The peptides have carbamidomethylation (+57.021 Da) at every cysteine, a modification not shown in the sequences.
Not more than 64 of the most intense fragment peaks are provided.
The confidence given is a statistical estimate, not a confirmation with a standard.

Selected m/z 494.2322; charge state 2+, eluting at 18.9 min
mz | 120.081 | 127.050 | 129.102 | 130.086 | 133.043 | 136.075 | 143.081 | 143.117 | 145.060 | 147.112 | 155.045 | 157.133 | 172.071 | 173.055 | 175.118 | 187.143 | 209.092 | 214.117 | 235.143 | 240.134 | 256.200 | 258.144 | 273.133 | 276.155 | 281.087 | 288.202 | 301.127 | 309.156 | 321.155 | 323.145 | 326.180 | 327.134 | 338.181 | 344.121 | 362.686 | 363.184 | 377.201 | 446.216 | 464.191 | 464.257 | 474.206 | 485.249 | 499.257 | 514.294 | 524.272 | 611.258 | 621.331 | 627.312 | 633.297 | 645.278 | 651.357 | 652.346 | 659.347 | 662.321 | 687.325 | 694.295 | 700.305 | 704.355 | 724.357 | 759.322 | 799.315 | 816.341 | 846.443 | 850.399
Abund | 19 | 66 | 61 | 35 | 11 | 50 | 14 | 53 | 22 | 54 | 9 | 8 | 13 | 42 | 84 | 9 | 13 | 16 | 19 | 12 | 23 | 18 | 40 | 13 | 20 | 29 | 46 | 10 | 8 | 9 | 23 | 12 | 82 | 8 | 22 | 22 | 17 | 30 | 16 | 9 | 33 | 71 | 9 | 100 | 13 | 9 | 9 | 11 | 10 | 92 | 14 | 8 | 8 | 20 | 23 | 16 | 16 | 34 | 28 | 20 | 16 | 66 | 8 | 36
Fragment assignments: 147.112 y1 +K; 276.155 y2 +E; 377.201 y3 +T; 524.272 y4 +F; 687.325 y5 +Y; 850.399 y6 +Y; 301.127 b2 +HY; 464.191 b3 +Y; 611.258 b4 +F; 129.102 y1-18; 130.086 y1-17; 258.144 y2-18; 694.295 b5-18; 273.133 a2; 120.081 imm F; 136.075 imm Y
Proposed sequence: HYYFTEK
Match confidence: very strong, 99%
Runners-up: none found
Elemental formula: C48H62N10O13; Monoisotopic mass: 986.4498 Da; Bonds covered: 6 of 6; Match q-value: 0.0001; Protein match: guanylate kinase (guk-1, P91425); Protein's organism: Caenorhabditis elegans; Residues the ladder does not order: none

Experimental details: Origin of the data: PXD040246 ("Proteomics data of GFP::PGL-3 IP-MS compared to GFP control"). Taxon: Caenorhabditis elegans. Recorded for this sample: material: embryos; treatment: heat stress (26 °C); extract: GFP-Trap immunoprecipitation. For digestion, trypsin was used. Data were collected with HCD fragmentation on Orbitrap Exploris 480.